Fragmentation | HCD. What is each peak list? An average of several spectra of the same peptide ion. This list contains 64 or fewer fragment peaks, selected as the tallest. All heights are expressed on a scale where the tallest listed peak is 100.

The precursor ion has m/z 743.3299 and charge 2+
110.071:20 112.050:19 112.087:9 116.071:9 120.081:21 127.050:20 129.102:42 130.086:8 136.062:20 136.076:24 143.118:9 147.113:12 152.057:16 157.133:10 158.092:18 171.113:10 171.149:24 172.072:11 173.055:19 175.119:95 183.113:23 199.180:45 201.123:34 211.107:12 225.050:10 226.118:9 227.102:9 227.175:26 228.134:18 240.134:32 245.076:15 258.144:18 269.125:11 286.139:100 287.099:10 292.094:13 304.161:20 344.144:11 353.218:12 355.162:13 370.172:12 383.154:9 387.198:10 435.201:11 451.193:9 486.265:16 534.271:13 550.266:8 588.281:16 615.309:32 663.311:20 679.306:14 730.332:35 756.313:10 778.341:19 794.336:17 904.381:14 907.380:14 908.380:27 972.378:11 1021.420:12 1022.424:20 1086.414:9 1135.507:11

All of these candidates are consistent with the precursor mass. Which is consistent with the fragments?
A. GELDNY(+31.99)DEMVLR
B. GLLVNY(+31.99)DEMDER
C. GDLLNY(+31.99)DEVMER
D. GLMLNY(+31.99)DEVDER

Final answer: C, GDLLNY(+31.99)DEVMER.

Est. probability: 0.99
Peak labels:
imm R-17 112.087
imm Y 136.076
y1-17 158.092
b2 173.055
y1 175.119
a3 258.144
b3 286.139
y2 304.161
internal-DEV 344.144
y3 435.201
y4 534.271
y5 663.311
y6 778.341